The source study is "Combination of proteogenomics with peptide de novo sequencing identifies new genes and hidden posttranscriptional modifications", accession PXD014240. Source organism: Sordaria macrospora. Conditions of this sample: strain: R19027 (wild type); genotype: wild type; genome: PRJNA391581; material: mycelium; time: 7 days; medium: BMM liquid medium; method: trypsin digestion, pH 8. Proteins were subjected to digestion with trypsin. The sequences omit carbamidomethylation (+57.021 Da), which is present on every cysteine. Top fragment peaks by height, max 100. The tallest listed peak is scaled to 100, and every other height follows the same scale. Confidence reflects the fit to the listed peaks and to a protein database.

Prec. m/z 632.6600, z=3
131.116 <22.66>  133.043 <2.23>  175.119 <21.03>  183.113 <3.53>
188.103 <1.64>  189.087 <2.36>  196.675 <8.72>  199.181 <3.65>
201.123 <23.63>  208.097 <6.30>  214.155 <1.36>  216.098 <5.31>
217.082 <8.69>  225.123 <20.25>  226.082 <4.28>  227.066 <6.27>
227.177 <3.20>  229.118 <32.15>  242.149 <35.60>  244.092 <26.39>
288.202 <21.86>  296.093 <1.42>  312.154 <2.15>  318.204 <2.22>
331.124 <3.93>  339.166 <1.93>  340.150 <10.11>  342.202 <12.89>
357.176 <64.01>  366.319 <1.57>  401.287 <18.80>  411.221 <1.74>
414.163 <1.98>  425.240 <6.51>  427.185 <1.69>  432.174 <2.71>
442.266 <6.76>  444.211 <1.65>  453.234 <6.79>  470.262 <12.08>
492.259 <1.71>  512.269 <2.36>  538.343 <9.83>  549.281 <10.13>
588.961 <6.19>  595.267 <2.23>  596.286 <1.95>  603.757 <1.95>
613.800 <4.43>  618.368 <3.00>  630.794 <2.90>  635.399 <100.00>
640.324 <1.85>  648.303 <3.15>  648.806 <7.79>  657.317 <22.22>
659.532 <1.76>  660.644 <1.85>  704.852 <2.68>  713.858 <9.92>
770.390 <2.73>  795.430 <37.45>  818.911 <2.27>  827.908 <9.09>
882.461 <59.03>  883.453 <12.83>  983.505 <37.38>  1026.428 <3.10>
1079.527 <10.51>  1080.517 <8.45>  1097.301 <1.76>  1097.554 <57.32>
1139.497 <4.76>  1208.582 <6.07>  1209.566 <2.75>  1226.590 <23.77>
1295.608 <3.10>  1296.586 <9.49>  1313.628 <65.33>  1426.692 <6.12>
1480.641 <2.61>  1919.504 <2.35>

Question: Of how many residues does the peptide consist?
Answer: 16 amino acid residues.

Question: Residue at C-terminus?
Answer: R, that is, arginine.

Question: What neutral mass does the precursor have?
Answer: 1894.958 Da = 3 × (m/z − 1.00728).

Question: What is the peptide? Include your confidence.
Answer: IQDLLSENTSCPHLLR
ID confidence: 99%
Lower-ranked matches: none

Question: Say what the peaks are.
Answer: imm(C(cam)) (133.043), y1+ (175.119), int. LS-H2O (183.113), int. NT-CO (188.103), int. TS (189.087), int. LL-CO (199.181), int. LS (201.123), a2+ (214.155), int. NT (216.098), int. SE (217.082), b2-NH3+ (225.123), int. LL (227.177), int. DL (229.118), b2+ (242.149), int. QD (244.092), y2+ (288.202), y5++ (318.204), int. SEN (331.124), b3-H2O+ (339.166), b3-NH3+ (340.150), int. DLL (342.202), b3+ (357.176), y3+ (401.287), int. SENT (432.174), a4+ (442.266), int. LSEN (444.211), b4-NH3+ (453.234), b4+ (470.262), y8++ (492.259), y4+ (538.343), y9++ (549.281), y10++ (613.800), y5-NH3+ (618.368), y5+ (635.399), y11-H2O++ (648.303), y11-NH3++ (648.806), y11++ (657.317), y12-H2O++ (704.852), y12++ (713.858), y13++ (770.390), y6+ (795.430), y14-H2O++ (818.911), y14++ (827.908), y7+ (882.461), y8+ (983.505), y9-H2O+ (1079.527), y9-NH3+ (1080.517), y9+ (1097.554), y10-H2O+ (1208.582), y10-NH3+ (1209.566), y10+ (1226.590), y11-H2O+ (1295.608), y11-NH3+ (1296.586), y11+ (1313.628), y12+ (1426.692)